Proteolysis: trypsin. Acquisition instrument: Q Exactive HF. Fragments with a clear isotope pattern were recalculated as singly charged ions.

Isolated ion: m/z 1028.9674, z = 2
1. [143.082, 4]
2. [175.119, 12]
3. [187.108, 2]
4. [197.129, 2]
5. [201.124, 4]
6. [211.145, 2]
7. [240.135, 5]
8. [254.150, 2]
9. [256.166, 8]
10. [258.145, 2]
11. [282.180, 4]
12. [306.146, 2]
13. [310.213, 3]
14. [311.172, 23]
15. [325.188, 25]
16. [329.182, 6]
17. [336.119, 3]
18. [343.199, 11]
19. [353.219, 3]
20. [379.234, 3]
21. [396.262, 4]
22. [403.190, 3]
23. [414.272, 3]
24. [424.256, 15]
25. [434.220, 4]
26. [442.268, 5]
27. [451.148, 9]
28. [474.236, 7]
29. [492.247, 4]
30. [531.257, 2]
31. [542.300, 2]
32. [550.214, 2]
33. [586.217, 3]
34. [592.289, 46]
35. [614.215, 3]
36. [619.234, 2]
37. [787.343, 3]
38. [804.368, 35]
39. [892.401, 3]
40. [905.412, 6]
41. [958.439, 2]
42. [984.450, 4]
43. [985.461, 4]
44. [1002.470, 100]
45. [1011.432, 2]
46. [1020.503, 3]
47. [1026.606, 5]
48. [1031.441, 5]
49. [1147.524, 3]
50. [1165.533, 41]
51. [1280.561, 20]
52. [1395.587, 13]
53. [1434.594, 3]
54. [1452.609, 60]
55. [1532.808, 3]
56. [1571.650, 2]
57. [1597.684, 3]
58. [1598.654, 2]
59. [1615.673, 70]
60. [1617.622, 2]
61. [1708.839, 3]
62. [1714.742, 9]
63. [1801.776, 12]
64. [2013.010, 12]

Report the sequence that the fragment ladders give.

Precursor (2+) at m/z 1028.9674: neutral mass 2055.920 Da.

Here is the y series, read from the C-terminus and starting from water plus a proton (19.018):
y1 175.119: +156.101 = R
y3 434.220: +259.101 = a gap that may be C(+57.02) + V, or M + Q (this step gives no order)
y5 592.289: +158.069 = a gap that may be A + S, or G + T (this step gives no order)
y7 804.368: +212.079 = a gap that may be D + P (this step gives no order)
y8 905.412: +101.044 = T
y9 1002.470: +97.058 = P
y10 1165.533: +163.063 = Y
y11 1280.561: +115.028 = D
y12 1395.587: +115.026 = D
y13 1452.609: +57.022 = G
y14 1615.673: +163.064 = Y
y15 1714.742: +99.069 = V
y16 1801.776: +87.034 = S
The last y ion falls 255.15 short of MH+, which corresponds to a gap that may be R + V (this step gives no order)

b-ion ladder, read starting at the N-terminus, from a single proton (1.007):
b2 143.082: +142.075 = a gap consistent with A + A
b3 256.166: +113.084 = L/I
b4 343.199: +87.033 = S
b5 442.268: +99.069 = V
b? 892.401: +450.133 = residues left unassigned

Sequence with mass gaps: <142.075>LSVYGDDYPT<212.079><158.069><259.101>R. Leu and Ile weigh the same, so both are written L.

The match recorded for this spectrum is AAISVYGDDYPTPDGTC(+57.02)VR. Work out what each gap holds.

142.075: AA, 142.074 by calculation
212.079: PD, 212.080 by calculation
158.069: GT, 158.069 by calculation
259.101: C(+57.02)V, 259.099 by calculation
The peptide's calculated mass is 2055.921 Da.

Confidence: 99%
Peak assignments: y1 175.119; y3 434.220; y5 592.289; y7 804.368; y8 905.412; y9 1002.470; y10 1165.533; y11 1280.561; y12 1395.587; y13 1452.609; y14 1615.673; y15 1714.742; y16 1801.776; b2 143.082; b3 256.166; b4 343.199; b5 442.268; b9 892.401; y7-NH3 787.343; y9-H2O 984.450; y10-H2O 1147.524; y13-H2O 1434.594; y14-NH3 1598.654; b4-H2O 325.188; b5-H2O 424.256; a5 414.272; internal SV 187.108; internal IS 201.124; internal YGD 336.119; internal YGDD 451.148; y9-H2O iso1 985.461